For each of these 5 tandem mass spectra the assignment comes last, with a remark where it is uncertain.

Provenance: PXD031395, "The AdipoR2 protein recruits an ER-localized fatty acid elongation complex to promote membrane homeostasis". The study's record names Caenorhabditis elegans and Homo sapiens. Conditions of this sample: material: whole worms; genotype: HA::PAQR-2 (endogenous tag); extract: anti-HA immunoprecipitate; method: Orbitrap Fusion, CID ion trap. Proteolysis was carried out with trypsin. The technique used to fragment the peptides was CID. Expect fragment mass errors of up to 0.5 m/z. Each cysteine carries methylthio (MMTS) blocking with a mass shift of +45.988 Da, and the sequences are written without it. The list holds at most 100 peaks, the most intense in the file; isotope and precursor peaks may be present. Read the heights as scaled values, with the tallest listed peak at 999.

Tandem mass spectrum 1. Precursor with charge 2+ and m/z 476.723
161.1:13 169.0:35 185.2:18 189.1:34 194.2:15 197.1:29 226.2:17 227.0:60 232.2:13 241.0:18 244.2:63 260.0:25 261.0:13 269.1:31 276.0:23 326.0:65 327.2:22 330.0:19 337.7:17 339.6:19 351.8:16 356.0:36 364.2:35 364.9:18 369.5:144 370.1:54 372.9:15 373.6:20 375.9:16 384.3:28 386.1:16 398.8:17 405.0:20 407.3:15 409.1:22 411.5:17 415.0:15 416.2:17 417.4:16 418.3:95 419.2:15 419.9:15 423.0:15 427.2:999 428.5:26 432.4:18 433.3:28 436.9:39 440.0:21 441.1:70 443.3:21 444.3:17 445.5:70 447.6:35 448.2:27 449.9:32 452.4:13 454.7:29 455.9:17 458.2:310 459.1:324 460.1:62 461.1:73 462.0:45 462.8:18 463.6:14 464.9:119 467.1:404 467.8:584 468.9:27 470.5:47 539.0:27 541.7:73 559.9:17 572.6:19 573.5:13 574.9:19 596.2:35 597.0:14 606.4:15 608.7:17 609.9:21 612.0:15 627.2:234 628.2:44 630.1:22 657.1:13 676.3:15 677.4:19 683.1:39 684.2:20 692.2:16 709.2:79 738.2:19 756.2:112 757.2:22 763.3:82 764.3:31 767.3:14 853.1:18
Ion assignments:
244.2 y2 +PK
627.2 y5 +PCH
756.2 y6 +E
427.2 y7^2+ +P
197.1 b2 +VP
326.0 b3 +E
709.2 b6 +PCH
227.0 y2-NH3
369.5 y6-H2O^2+
418.3 y7-H2O^2+
169.0 a2
467.8 precursor-H2O^2+
628.2 y5 isotope
757.2 y6 isotope
Peptide: VPEPCHPK
ID confidence: 0.75
Alternatives: something unlisted (confidence 0.25)

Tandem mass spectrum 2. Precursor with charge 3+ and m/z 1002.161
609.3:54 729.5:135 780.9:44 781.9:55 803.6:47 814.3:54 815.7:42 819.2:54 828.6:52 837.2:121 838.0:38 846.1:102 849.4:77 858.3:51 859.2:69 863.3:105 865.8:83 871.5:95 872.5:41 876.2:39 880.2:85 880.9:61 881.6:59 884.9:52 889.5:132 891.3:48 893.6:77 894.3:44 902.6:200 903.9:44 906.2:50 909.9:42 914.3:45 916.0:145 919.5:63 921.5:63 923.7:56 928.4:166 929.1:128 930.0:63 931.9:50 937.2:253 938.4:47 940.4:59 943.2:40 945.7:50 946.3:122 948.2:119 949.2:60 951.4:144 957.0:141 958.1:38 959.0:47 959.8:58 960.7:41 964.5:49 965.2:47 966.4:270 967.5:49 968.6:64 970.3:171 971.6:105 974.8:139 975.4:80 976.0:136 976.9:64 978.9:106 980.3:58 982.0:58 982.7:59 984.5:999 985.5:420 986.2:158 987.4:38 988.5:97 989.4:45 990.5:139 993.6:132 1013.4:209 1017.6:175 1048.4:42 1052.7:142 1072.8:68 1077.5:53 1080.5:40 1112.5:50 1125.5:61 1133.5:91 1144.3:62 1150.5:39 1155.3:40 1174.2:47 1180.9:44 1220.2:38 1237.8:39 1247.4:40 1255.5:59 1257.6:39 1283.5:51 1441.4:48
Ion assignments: nothing assigned
Peptide: unknown

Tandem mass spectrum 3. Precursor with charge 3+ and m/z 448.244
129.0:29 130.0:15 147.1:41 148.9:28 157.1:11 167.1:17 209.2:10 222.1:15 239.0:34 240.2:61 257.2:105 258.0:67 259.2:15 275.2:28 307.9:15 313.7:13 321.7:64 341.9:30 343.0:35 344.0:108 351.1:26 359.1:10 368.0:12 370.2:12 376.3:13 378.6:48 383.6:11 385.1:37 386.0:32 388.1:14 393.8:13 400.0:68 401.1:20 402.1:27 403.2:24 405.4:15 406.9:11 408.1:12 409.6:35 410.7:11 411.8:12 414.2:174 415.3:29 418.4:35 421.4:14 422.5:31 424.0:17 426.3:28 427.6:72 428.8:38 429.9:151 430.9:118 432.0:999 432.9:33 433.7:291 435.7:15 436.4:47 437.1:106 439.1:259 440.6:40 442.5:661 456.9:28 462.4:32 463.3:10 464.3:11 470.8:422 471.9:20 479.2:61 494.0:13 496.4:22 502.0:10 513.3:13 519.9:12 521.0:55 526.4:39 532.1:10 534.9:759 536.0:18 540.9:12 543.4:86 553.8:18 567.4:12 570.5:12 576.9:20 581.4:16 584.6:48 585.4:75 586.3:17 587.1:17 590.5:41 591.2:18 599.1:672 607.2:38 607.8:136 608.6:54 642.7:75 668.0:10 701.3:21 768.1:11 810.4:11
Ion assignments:
147.1 y1 +K
275.2 y2 +Q
701.3 y6
321.7 b5^2+
414.2 b7^2+ +NA
470.8 b8^2+ +L
534.9 b9^2+ +Q
599.1 b10^2+ +Q
257.2 y2-H2O or b4^2+
442.5 precursor-H2O^3+
Peptide: RRAEENALQQK
ID confidence: 0.90
Alternatives: -
Mods: none; Bond coverage: 5 of 10; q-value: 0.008; Species: Homo sapiens; Order not fixed by the main ion series: R1-E5, N6-A7

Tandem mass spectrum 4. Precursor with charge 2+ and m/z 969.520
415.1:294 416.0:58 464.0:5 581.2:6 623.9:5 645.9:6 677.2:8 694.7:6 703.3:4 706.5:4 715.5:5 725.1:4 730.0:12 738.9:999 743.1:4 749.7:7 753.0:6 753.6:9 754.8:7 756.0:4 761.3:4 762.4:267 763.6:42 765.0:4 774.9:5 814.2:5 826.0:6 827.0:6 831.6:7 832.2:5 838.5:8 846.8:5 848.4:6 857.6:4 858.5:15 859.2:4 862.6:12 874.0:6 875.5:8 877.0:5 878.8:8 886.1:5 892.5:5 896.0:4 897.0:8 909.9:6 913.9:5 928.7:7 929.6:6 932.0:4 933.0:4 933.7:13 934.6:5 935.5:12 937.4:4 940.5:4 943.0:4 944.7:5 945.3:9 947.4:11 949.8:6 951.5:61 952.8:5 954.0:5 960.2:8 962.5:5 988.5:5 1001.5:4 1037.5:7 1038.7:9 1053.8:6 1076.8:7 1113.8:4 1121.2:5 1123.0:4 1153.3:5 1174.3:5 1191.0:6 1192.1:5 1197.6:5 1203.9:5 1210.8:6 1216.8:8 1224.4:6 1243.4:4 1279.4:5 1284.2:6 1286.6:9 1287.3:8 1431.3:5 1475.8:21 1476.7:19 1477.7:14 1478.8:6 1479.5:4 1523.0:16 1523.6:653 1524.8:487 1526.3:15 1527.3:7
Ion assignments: nothing assigned
Peptide: no confident match

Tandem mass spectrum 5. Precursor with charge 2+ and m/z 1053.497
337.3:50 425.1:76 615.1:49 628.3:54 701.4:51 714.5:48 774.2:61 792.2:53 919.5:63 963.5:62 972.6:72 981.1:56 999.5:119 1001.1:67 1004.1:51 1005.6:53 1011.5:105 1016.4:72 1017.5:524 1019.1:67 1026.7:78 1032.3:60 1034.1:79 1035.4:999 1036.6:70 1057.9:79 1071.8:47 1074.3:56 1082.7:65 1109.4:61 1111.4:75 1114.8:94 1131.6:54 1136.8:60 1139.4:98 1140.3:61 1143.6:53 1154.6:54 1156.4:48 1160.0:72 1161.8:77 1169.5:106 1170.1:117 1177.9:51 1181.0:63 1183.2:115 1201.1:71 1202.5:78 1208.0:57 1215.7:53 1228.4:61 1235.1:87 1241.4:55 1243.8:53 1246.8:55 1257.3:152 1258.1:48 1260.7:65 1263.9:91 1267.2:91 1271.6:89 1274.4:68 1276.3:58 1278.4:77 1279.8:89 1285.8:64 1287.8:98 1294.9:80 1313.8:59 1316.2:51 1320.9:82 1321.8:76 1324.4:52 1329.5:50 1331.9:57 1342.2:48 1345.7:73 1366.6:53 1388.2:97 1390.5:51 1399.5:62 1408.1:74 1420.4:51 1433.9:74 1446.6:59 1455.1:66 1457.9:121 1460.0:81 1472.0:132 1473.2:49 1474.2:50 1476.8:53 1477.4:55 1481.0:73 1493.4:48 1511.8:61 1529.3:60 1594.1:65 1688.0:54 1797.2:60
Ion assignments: nothing assigned
Peptide: no confident match